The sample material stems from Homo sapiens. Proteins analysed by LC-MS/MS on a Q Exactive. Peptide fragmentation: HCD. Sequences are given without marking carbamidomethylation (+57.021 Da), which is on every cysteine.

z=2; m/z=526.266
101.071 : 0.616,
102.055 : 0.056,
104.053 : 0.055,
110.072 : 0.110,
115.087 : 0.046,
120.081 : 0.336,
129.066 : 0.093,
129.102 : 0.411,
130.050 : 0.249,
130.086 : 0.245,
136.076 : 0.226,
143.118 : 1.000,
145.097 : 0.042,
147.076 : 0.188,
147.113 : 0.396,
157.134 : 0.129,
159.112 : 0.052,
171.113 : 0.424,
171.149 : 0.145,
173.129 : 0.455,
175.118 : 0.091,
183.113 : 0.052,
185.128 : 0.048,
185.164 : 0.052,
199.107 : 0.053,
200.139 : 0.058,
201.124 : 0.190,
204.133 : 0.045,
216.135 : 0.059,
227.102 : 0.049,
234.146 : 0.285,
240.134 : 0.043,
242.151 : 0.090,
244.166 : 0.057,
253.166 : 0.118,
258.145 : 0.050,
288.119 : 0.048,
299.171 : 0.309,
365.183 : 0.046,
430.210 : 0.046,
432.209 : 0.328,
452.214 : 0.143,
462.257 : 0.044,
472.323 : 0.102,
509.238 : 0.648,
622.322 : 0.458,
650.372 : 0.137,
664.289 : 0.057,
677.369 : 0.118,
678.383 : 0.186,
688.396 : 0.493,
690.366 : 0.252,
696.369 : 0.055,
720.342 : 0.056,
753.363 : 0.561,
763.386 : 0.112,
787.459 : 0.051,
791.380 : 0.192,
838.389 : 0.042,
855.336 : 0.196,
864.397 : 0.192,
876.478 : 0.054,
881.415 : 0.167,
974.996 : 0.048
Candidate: GLQMIGSMSK (prob. 0.99)
Modified residues: none
Formula: C43H78N12O14S2
Explained intensity: 56%
Backbone bonds with an ion: 8 of 9
Annotation: y1 = 147.113 | y2 = 234.146 | y3 = 365.183 | y4 = 452.214 | y5 = 509.238 | y6 = 622.322 | y7 = 753.363 | y8 = 881.415 | b2 = 171.113 | b3 = 299.171 | b4 = 430.210 | y1-H2O = 129.102 | y1-NH3 = 130.086 | y2-H2O = 216.135 | y8-NH3 = 864.397 | y8-H2O^2+ = 432.209 | a2 = 143.118 | internal IGS-H2O = 240.134 | internal LQ = 242.151 | internal IGS = 258.145 | immonium Q = 101.071 | immonium M = 104.053